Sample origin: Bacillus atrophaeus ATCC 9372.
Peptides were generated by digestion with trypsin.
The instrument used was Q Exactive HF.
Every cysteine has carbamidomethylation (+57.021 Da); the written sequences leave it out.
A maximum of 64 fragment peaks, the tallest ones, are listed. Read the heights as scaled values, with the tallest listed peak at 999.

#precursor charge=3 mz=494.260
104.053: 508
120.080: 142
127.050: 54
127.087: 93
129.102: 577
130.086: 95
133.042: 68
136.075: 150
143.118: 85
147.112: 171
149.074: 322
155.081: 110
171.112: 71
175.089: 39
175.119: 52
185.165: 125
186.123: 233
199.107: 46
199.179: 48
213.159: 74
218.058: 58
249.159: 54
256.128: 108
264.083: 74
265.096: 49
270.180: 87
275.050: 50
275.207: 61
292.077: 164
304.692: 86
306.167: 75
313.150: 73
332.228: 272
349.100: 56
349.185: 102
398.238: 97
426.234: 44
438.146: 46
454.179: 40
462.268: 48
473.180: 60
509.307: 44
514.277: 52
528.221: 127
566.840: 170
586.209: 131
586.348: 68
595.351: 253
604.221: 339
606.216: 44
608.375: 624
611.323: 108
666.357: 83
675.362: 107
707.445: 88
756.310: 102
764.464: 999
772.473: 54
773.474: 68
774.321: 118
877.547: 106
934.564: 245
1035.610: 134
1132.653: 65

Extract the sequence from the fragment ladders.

The precursor has m/z 494.260 and charge 3+, which gives a neutral mass of 1479.758 Da.

From the C-terminus, the y series, with water plus one proton (19.018) as its origin:
y1 147.112: +128.094 = K
y2 275.207: +128.095 = K
y3 332.228: +57.021 = G
y5 608.375: +276.147 = a gap that may be L/I + Y (this step gives no order)
y6 707.445: +99.070 = V
y7 764.464: +57.019 = G
y8 877.547: +113.083 = L/I
y9 934.564: +57.017 = G
y10 1035.610: +101.046 = T
y11 1132.653: +97.043 = P
Taking the last y ion from MH+ leaves 348.11 = a gap, left open

b series read N-terminus first; origin at a proton (1.007):
b2 292.077: +291.070 = a gap that may be C(+57.02) + M (this step gives no order)
b3 349.100: +57.023 = G
b? 604.221: +255.121 = a gap, left open
b? 774.321: +170.100 = a gap that may be A + V, or G + L/I (this step gives no order)

The steps fix [291.070]GPTGLGV[276.147]GKK, where a mass stands for residues that they leave open. L = Leu or Ile.

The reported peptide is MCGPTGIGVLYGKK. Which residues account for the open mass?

- MC[Carbamidomethyl]: calculated 291.071, observed 291.070
- LY: calculated 276.147, observed 276.147
Calculated mass 1479.758 Da; observed 1479.758 Da.

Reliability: 0.99
Assignments: y7 = 764.464 | y5 = 608.375 | y1-H2O = 129.102 | imm. M = 104.053 | b6 = 604.221 | y3 = 332.228 | y12(2+) = 595.351 | y9 = 934.564 | internal-GK = 186.123 | y1 = 147.112 | y11(2+) = 566.840 | b2 = 292.077 | imm. Y = 136.075 | y10 = 1035.610 | b6-H2O = 586.209 | internal-VL-CO = 185.165 | b8 = 774.321 | internal-GP = 155.081 | internal-GPT = 256.128 | y13(2+) = 675.362 | y8 = 877.547 | internal-YGK = 349.185 | b8-H2O = 756.310 | y1-NH3 = 130.086 | internal-GP-CO = 127.087 | y6 = 707.445 | internal-IGV = 270.180 | y5(2+) = 304.692 | internal-GI-CO = 143.118 | y13-H2O(2+) = 666.357 | a2 = 264.083 | internal-VL = 213.159 | internal-GPTG = 313.150 | internal-GI = 171.112 | imm. C(cam) = 133.042 | y12-H2O(2+) = 586.348 | y11 = 1132.653 | y2 = 275.207 | internal-CG = 218.058 | b3 = 349.100 | internal-LYGK = 462.268 | internal-PT = 199.107 | internal-PTGIG = 426.234 | y10-H2O(2+) = 509.307